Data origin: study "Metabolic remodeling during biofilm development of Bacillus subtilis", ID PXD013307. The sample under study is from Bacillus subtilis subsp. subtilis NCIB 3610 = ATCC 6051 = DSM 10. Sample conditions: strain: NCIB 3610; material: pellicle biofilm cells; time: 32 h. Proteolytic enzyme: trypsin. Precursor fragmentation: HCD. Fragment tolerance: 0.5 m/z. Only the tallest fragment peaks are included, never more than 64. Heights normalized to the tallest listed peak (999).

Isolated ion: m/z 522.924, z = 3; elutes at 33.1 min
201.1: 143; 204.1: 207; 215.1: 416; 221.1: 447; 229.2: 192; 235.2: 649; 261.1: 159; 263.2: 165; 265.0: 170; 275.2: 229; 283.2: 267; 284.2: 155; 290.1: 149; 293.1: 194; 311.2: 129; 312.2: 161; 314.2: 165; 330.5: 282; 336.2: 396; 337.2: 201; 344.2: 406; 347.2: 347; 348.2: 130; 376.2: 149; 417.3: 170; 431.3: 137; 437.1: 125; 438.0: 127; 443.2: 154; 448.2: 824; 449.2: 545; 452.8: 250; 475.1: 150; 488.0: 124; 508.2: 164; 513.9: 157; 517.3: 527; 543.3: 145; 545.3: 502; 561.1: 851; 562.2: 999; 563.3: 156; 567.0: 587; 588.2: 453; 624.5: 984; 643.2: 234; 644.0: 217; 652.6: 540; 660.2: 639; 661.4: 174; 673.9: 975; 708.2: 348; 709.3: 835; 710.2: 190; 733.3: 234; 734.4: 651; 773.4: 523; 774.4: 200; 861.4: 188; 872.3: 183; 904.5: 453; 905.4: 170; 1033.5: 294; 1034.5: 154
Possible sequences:
1. GYVDVEMIDQNRK (very high)
Formula: C66H107N19O23S
Theoretical neutral mass: 1565.7508 Da
Share of listed intensity explained: 33%
Bond coverage: 9 of 12
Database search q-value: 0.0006
From protein: Glycine betaine/carnitine/choline transport ATP-binding protein OpuCA (opuCA, O34992)
Taxon: Bacillus subtilis
Measured neutral mass: 1565.750 Da
What each peak is: 624.5 = y10++; 673.9 = y11++; 660.2 = y5; 567.0 = y9++; 517.3 = y8++; 773.4 = y6; 545.3 = y4; 904.5 = y7; 221.1 = b2; 1033.5 = y8; 452.8 = y7++; 774.4 = y6 isotope; 661.4 = y5 isotope; 905.4 = y7 isotope; 417.3 = y3; 1034.5 = y8 isotope